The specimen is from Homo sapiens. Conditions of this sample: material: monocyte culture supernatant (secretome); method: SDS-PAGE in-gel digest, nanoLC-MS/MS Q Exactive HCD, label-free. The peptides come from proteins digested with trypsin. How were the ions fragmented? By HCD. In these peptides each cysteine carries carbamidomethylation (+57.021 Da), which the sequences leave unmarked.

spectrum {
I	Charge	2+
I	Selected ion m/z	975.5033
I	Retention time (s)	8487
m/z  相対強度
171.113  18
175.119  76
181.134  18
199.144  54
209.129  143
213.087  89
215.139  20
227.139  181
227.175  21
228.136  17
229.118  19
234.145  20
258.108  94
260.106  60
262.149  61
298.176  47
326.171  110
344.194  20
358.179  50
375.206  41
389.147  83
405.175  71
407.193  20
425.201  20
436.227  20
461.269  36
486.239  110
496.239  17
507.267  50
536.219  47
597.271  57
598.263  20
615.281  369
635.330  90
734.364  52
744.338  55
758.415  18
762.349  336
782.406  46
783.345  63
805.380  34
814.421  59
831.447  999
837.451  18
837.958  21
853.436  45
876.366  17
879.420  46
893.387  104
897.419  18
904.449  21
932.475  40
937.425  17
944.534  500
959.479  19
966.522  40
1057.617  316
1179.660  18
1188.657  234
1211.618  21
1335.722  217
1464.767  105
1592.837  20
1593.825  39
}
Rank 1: (+42.01)-LAMQEFMILPVGAANFR (very strong, 99%)
Modifications: acetylation on the N-terminus
Formula: C89H140N22O23S2
Monoisotopic mass: 1948.9903 Da
Source protein: Alpha-enolase (ENO1, P06733)
Order not shown by the fragments: L1-A2, P10-V11, G12-A13, N15-F16
Identified fragments:
- y(1), 175.119
- a(2), 199.144
- b(2)-H2O, 209.129
- b(2), 227.139
- int IL, 227.175
- int VGA, 228.136
- int QE, 258.108
- int MQ, 260.106
- b(3), 358.179
- int MQE, 389.147
- int QEF, 405.175
- y(3), 436.227
- b(4), 486.239
- y(4), 507.267
- int MQEF, 536.219
- b(5)-H2O, 597.271
- b(5), 615.281
- y(6), 635.330
- b(6)-H2O, 744.338
- b(6), 762.349
- y(8)-NH3, 814.421
- y(8), 831.447
- y(15)-H2O^2+, 853.436
- b(7)-NH3, 876.366
- b(7), 893.387
- y(9), 944.534
- y(10), 1057.617
- y(11), 1188.657
- y(12), 1335.722
- y(13), 1464.767
- y(14), 1592.837